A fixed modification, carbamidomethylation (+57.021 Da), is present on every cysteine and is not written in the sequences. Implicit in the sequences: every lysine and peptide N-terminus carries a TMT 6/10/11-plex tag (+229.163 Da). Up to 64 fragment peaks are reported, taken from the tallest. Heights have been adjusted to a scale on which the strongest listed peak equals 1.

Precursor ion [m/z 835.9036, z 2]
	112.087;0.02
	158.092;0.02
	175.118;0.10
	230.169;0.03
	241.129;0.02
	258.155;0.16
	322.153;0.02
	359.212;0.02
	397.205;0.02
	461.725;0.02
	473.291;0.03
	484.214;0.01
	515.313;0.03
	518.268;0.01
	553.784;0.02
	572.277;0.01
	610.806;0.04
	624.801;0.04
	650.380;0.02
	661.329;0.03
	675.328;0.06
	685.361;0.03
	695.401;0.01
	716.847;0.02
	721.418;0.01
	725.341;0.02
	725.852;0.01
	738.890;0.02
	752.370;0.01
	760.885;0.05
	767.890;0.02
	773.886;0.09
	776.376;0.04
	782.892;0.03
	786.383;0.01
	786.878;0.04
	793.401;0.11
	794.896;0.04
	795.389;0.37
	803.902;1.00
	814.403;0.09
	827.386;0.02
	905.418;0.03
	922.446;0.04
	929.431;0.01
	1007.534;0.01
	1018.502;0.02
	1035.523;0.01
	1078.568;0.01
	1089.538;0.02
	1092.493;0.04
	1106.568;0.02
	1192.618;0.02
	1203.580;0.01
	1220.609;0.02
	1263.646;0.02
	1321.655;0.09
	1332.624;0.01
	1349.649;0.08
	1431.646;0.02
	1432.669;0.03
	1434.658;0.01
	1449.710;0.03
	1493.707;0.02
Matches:
#1 ERYDEIANEM(ox)R | 99%
Mods: oxidation on M10
Chemical formula: C66[13C]4H112N19[15N]O25S
Calculated monoisotopic mass: 1669.7933 Da
Error: -0.4 ppm
Backbone bonds with an ion: 9 of 10
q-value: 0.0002
Measured neutral mass: 1669.793 Da
Peak identities: precursor-CH4SO 2+ = 803.902, y2-CH4SO = 258.155, b4 = 793.401, y1 = 175.118, y7-CH4SO = 814.403, a9 = 1321.655, b9 = 1349.649, b9 2+ = 675.328, y9-CH4SO = 1092.493, b4-NH3 = 776.376, b8 2+ = 610.806, b5 = 922.446, y6-CH4SO = 685.361, b5-NH3 = 905.418, intact tag = 230.169, b2 = 515.313, b8 = 1220.609, b6-NH3 = 1018.502, b1 = 359.212, imm. R-NH3 = 112.087, b7 2+ = 553.784, y2 = 322.153, b7-NH3 = 1089.538, precursor-NH3 2+ = 827.386, b7 = 1106.568, y1-NH3 = 158.092, a3 = 650.380, b5 2+ = 461.725, a8 = 1192.618, b6 = 1035.523, a6 = 1007.534, y8-CH4SO = 929.431, b9-NH3 = 1332.624, y5-CH4SO = 572.277, b8-NH3 = 1203.580, b6 2+ = 518.268, a7 = 1078.568

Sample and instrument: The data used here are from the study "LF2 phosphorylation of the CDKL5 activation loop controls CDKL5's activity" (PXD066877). Sample species: Chlamydomonas reinhardtii. Experimental condition: method: TMT 6-plex, Q Exactive Plus. The sample was digested using trypsin. These are HCD spectra.